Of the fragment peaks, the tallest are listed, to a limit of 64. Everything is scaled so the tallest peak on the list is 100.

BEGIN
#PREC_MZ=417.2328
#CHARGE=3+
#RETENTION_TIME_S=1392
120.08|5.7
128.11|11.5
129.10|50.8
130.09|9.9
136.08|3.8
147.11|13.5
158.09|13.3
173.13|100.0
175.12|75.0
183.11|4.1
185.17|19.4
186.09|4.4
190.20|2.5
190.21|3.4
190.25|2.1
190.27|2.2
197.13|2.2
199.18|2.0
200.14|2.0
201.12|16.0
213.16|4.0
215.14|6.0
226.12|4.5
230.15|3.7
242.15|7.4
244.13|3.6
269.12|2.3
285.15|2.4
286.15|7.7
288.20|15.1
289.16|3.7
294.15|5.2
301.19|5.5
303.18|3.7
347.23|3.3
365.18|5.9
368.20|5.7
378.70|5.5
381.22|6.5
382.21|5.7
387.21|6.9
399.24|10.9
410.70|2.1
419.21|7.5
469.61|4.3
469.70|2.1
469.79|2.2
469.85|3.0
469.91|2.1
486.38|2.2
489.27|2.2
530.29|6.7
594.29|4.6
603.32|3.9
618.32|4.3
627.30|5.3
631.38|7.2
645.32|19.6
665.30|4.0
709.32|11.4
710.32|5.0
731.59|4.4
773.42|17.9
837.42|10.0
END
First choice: SILVKDTQAM[Oxidation]K
Match confidence: 0.99
Alternative assignments: nothing close
Modifications: oxidation on M10
Elemental formula: C53H96N14O18S
Error: +1.4 ppm
Bonds covered: 7 of 10
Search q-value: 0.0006
Measured neutral mass: 1248.677 Da
Residues the ladder does not order: S1-I2, L3-V4, T7-Q8
Identified fragments: {"129.10": "y1-H2O", "130.09": "y1-NH3", "147.11": "y1", "173.13": "a2", "183.11": "b2-H2O", "201.12": "b2", "230.15": "y2-CH4SO", "294.15": "y2", "301.19": "y3-CH4SO", "365.18": "y3", "387.21": "y7-CH4SO++", "410.70": "y7-NH3++", "419.21": "y7++", "530.29": "y5-CH4SO", "594.29": "y5", "645.32": "y6-CH4SO", "709.32": "y6", "773.42": "y7-CH4SO", "837.42": "y7"}

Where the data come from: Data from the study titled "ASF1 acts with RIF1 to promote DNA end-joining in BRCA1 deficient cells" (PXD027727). The sample derives from Homo sapiens. Sample conditions: strain: HEK293T; material: cells; genotype: SFB tag knock-in at endogenous RIF1 N-terminus; treatment: bait: SFB-RIF1; extract: soluble fraction, tandem affinity purification. Proteins were proteolysed with trypsin. Tandem mass spectra were obtained on Q Exactive HF by means of HCD fragmentation.